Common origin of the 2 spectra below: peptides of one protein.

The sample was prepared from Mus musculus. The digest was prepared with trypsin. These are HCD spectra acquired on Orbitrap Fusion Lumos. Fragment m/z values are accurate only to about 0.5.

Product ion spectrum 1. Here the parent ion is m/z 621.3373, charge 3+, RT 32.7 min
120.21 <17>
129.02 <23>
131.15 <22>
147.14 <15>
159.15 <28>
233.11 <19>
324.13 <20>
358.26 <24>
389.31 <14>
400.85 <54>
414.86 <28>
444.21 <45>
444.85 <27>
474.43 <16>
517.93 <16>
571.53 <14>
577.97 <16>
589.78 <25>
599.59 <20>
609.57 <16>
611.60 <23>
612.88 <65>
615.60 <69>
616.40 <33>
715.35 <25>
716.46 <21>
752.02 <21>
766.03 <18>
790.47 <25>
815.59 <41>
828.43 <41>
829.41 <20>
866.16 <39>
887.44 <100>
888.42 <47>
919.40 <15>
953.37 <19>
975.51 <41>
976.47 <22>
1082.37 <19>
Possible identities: {"MTVVRQIFPSAKDNQK": "very high"}
Fragment assignments:
  147.14 y1
  389.31 y3
  790.47 y7
  887.44 y8
  444.21 y8^2+
  517.93 y9^2+
  766.03 y13^2+
  815.59 y14^2+
  866.16 y15^2+
  577.97 y15^3+
  233.11 b2
  715.35 b6
  358.26 b6^2+
  828.43 b7
  414.86 b7^2+
  975.51 b8
  129.02 y1-H2O or y2-H2O^2+
  829.41 b7 isotope
  888.42 y8 isotope
  976.47 b8 isotope

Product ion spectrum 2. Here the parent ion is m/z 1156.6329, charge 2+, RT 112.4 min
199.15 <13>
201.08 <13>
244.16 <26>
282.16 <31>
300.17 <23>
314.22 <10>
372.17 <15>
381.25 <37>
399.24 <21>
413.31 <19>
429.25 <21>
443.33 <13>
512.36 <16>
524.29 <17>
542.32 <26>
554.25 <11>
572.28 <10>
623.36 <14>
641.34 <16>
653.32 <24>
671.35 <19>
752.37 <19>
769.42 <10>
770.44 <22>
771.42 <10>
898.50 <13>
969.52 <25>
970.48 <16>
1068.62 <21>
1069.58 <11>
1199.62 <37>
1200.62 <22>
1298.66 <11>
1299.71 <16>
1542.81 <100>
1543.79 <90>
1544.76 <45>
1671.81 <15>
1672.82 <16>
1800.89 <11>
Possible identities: {"VVTVLEEPFVMVAENILGQPK": "very high"}
Fragment assignments:
  244.16 y2
  372.17 y3
  429.25 y4
  542.32 y5
  769.42 y7
  898.50 y8
  969.52 y9
  1068.62 y10
  1199.62 y11
  1298.66 y12
  1542.81 y14
  1671.81 y15
  1800.89 y16
  199.15 b2
  300.17 b3
  399.24 b4
  512.36 b5
  641.34 b6
  770.44 b7
  524.29 y5-H2O
  282.16 b3-H2O
  381.25 b4-H2O
  623.36 b6-H2O
  752.37 b7-H2O or y7-NH3
  771.42 b7 isotope
  970.48 y9 isotope
  1069.58 y10 isotope
  1200.62 y11 isotope
  1672.82 y15 isotope

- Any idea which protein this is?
  Glutamate receptor ionotropic, delta-1 (Grid1, Q61627).

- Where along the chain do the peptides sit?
  MTVVRQIFPSAKDNQK (278-293), VVTVLEEPFVMVAENILGQPK (441-461).

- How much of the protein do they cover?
  4% of the sequence (37 out of 1009 residues).